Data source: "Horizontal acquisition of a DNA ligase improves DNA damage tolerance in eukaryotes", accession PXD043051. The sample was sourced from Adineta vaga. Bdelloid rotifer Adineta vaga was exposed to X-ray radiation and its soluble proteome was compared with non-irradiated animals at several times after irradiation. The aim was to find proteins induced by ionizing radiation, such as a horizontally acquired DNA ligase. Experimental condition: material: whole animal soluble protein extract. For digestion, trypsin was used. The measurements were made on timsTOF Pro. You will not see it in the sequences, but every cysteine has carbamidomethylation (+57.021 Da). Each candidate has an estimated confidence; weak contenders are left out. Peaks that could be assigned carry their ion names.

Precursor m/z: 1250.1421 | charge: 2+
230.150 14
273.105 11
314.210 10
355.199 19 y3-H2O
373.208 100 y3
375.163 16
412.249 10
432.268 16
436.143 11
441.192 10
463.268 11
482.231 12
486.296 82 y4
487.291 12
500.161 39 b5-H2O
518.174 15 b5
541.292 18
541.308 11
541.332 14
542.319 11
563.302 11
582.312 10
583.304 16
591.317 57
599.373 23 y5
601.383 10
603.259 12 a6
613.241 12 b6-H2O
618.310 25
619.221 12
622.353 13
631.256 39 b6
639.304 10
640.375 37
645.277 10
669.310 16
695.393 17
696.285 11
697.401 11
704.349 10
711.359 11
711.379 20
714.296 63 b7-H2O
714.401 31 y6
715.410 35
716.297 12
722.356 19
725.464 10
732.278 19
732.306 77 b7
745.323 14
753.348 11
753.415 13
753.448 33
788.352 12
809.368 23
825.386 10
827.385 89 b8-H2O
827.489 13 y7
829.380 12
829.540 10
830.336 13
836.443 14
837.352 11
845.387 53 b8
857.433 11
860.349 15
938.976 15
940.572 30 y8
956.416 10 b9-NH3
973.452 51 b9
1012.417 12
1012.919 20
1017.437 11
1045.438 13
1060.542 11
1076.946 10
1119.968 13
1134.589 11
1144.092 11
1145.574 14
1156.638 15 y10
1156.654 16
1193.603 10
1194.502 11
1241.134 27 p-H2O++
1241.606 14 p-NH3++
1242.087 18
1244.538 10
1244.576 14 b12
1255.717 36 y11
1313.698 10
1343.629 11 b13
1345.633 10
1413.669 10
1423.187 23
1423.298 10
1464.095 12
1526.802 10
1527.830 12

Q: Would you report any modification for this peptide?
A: No modification to report.

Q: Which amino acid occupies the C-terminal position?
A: It is lysine (K).

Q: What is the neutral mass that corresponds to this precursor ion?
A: Taking the proton mass 1.00728 off the m/z and then multiplying by 2 gives 2498.270 Da.

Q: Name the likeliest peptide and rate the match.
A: SADDELTIQGDVVSELIDLLPEK [confident]